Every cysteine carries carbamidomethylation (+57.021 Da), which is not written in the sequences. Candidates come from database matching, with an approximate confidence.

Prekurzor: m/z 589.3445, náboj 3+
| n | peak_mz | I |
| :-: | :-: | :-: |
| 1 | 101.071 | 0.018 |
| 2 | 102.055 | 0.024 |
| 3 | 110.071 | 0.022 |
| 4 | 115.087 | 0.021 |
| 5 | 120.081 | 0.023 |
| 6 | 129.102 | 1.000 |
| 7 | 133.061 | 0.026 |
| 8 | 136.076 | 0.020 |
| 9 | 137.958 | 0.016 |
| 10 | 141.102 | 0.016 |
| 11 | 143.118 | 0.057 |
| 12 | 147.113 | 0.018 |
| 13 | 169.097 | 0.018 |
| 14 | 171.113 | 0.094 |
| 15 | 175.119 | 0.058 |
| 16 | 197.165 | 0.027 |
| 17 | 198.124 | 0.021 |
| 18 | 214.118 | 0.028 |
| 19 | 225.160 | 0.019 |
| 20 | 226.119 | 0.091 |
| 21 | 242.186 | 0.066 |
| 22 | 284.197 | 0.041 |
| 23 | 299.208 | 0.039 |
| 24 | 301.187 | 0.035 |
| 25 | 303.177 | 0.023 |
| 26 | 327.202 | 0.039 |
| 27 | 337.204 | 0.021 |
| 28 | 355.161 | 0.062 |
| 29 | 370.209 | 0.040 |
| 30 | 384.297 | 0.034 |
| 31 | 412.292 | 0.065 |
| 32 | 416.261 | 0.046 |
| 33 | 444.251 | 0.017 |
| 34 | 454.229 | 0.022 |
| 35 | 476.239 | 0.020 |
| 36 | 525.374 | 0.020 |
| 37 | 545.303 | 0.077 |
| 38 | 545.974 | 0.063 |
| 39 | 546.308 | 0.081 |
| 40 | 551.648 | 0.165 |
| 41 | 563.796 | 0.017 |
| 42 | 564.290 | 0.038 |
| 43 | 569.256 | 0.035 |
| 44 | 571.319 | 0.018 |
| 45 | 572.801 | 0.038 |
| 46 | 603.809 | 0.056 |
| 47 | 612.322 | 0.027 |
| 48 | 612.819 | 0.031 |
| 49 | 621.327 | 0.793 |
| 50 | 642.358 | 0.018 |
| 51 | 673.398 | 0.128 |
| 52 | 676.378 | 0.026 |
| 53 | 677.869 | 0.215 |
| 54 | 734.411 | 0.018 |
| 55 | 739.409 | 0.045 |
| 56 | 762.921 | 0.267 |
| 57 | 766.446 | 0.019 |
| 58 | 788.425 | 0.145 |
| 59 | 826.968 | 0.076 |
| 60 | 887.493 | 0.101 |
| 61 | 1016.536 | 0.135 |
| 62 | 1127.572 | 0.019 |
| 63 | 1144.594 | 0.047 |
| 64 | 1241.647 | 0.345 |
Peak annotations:
175.119,y1
303.177,y2
416.261,y3
545.303,y4
673.398,y5
337.204,y5^2
788.425,y6
887.493,y7
444.251,y7^2
1016.536,y8
1144.594,y9
572.801,y9^2
1241.647,y10
621.327,y10^2
677.869,y11^2
734.411,y12^2
762.921,y13^2
826.968,y14^2
551.648,y14^3
242.186,b2
299.208,b3
412.292,b4
525.374,b5
1127.572,y9-NH3
563.796,y9-H2O^2
564.290,y9-NH3^2
612.322,y10-H2O^2
612.819,y10-NH3^2
225.160,b2-NH3
141.102,b3-H2O^2
384.297,a4
143.118,internal GI-CO
171.113,internal GI
198.124,internal PQ-CO
226.119,internal PQ
284.197,internal GIL
355.161,internal PQE
454.229,internal PQEV
569.256,internal PQEVD
101.071,imm. Q
102.055,imm. E
Hits:
- IKGILPQEVDKEIQR 0.99
Molecular formula: C78H136N22O24
Calculated monoisotopic mass: 1765.0098 Da
Precursor error: +1.1 ppm
Share of listed intensity explained: 68%
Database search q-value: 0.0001
Source protein: ABC-type organic anion transporter ABCA8 (ABCA8, O94911)
Residues: 585-599
Precursor neutral mass: 1765.012 Da
Residues the ladder does not order: none

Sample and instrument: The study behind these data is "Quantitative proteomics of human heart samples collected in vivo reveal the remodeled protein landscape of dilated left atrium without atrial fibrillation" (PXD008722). The analysed material came from Homo sapiens. Sample details: material: right atrium biopsy; clinical group: mitral valve regurgitation; fraction: 8. The digestion used trypsin. Which instrument and fragmentation? Q Exactive and HCD.